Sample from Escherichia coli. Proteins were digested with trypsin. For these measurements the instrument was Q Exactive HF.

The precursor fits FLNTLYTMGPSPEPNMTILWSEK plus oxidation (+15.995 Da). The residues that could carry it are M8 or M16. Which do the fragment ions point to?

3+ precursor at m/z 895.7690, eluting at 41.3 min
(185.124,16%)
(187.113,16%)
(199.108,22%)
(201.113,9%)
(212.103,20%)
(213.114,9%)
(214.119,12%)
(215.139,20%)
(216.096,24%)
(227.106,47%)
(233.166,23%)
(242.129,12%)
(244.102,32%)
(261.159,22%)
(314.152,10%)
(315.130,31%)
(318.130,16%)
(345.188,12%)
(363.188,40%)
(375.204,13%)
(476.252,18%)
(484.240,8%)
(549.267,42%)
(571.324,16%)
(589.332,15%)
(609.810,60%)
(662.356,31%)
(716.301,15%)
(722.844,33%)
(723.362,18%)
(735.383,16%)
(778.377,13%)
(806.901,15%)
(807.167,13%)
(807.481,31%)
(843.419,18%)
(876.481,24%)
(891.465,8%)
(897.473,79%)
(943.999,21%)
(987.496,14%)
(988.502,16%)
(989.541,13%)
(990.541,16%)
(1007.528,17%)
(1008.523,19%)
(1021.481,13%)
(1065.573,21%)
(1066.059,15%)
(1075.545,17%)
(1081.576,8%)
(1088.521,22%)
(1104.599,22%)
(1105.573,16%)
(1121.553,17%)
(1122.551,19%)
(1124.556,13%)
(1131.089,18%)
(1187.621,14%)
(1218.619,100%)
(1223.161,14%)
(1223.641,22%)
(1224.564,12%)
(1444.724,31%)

Assigned site M8: FLNTLYTM(+15.99)GPSPEPNMTILWSEK. The ion evidence from y10++ at 609.810, y10+ at 1218.619 and y12+ at 1444.724 matches a modified M8 and not a modification on M16.

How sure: 0.99
Peak assignments: a2+ 233.166 | b2+ 261.159 | y3+ 363.188 | b3+ 375.204 | b4+ 476.252 | y4+ 549.267 | b5-H2O+ 571.324 | b5+ 589.332 | y10++ 609.810 | y5+ 662.356 | b6-NH3+ 735.383 | y15++ 843.419 | y7+ 876.481 | y8+ 1007.528 | y8+ 13C 1008.523 | y9+ 1121.553 | y9+ 13C 1122.551 | y10+ 1218.619 | b11-NH3+ 1224.564 | y12+ 1444.724